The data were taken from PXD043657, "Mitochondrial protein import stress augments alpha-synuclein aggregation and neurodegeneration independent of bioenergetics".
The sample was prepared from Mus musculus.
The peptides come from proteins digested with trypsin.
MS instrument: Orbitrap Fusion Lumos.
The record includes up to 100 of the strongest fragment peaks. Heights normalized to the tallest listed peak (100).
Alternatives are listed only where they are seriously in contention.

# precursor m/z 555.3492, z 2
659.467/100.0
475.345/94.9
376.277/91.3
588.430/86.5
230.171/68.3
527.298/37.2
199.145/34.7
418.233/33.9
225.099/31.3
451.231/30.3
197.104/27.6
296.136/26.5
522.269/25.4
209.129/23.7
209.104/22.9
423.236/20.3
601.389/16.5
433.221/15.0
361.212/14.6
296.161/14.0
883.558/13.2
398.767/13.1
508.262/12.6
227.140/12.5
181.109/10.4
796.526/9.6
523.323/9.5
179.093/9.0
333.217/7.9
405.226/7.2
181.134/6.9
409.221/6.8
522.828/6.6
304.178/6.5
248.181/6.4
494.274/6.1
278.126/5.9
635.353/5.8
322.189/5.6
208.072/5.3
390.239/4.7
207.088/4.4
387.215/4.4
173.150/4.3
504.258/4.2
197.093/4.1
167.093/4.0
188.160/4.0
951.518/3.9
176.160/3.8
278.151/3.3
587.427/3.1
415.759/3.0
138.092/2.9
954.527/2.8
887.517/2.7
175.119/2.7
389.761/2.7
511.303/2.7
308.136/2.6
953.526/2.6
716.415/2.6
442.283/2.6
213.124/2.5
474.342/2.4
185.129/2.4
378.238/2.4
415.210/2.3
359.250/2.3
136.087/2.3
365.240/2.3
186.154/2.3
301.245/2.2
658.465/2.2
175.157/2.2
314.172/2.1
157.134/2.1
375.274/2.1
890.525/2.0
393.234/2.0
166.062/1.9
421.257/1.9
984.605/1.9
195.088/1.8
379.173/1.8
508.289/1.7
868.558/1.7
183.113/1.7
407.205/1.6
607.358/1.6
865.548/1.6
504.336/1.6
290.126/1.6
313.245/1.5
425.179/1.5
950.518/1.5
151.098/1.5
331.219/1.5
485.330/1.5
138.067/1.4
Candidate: HLEAALVK[TMT6plex] 65%; alternatively HLAEALVK[TMT6plex] 25%
These differ by one swap of neighbours.
Measured neutral mass: 1108.684 Da
Ion assignments (first sequence):
ion	m/z
y1+	376.277
y2+	475.345
y3+	588.430
y4+	659.467
b4+	451.231
b5+	522.269
b6+	635.353
y1-NH3+	359.250
b4-H2O+	433.221
b5-H2O+	504.258
b7-H2O+	716.415
a4+	423.236
a5+	494.274
a6+	607.358
internal AL-CO	157.134
internal AL	185.129
internal LEA-H2O	296.161
internal LEA	314.172
intact tag	230.171